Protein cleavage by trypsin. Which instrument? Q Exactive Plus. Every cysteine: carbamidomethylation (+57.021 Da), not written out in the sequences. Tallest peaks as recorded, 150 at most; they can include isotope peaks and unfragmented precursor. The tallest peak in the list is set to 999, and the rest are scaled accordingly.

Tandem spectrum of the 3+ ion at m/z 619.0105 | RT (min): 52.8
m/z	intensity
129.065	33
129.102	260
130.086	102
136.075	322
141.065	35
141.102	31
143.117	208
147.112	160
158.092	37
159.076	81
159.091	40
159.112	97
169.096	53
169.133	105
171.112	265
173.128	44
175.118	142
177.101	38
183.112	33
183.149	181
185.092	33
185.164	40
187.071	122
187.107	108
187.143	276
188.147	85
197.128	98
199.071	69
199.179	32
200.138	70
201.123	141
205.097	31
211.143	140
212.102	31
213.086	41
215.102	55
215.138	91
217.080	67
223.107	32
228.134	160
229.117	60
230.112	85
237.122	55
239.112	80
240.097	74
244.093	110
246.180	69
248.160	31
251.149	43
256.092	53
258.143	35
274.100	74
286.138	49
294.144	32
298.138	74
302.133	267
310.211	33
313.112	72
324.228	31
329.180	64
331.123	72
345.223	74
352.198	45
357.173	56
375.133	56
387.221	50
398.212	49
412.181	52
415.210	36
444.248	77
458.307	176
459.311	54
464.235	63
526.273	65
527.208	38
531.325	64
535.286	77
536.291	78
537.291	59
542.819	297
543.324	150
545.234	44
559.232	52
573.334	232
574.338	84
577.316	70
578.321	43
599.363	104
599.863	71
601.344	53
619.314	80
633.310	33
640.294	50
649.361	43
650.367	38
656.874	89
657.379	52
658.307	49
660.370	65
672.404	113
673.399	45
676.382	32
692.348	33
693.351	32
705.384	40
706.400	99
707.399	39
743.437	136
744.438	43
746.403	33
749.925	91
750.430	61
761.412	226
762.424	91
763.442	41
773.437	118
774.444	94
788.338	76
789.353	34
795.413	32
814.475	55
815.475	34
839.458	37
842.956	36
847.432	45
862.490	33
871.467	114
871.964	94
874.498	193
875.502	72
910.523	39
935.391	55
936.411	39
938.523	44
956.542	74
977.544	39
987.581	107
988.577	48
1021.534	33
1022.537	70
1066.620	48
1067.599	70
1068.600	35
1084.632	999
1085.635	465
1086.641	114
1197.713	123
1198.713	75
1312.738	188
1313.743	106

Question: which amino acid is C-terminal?
Residue: lysine (K).

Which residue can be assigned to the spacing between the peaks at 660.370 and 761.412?
With a residue mass of 101.048, threonine (T) matches the gap of 101.042.

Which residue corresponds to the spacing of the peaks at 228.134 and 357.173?
The residue mass of glutamate (E) is 129.043, which matches the gap of 129.039.

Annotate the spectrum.
147.112 [y1 +K], 246.180 [y2 +V], 531.325 [y4 +RE], 660.370 [y5 +E], 761.412 [y6 +T], 874.498 [y7 +L], 987.581 [y8 +L], 1084.632 [y9 +P], 542.819 [y9++], 1197.713 [y10 +L], 599.363 [y10++], 1312.738 [y11 +D], 656.874 [y11++], 749.925 [y13++ +SV], 842.956 [y15++ +GE], 871.467 [y16++ +G], 171.112 [b2 +LG], 228.134 [b3 +G], 357.173 [b4 +E], 658.307 [b7 +SVD], 129.102 [y1-H2O], 130.086 [y1-NH3], 1066.620 [y9-H2O], 1067.599 [y9-NH3], 640.294 [b7-H2O], 143.117 [a2], 200.138 [a3], 329.180 [a4], 244.093 [int GGE], 256.092 [int GES-H2O], 274.100 [int GES], 302.133 [int SVD], 324.228 [int LPL], 331.123 [int GGES], 543.324 [y9++ M+1], 599.863 [y10++ M+1], 657.379 [y11++ M+1], 750.430 [y13++ M+1], 871.964 [y16++ M+1], 875.502 [y7 M+1], 988.577 [y8 M+1], 1068.600 [y9-NH3 M+1], 1085.635 [y9 M+1], 1086.641 [y9 M+2], 1198.713 [y10 M+1], 1313.743 [y11 M+1]

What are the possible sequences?
LGGESVDLPLLTEREVK
Assignment confidence: very strong

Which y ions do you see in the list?
y1, y2, y4, y5, y6, y7, y8, y9, y10, y11, y13, y15 and y16.

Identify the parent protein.
ATP synthase gamma chain, chloroplastic (ATPC, Q41075), residues 115 to 131.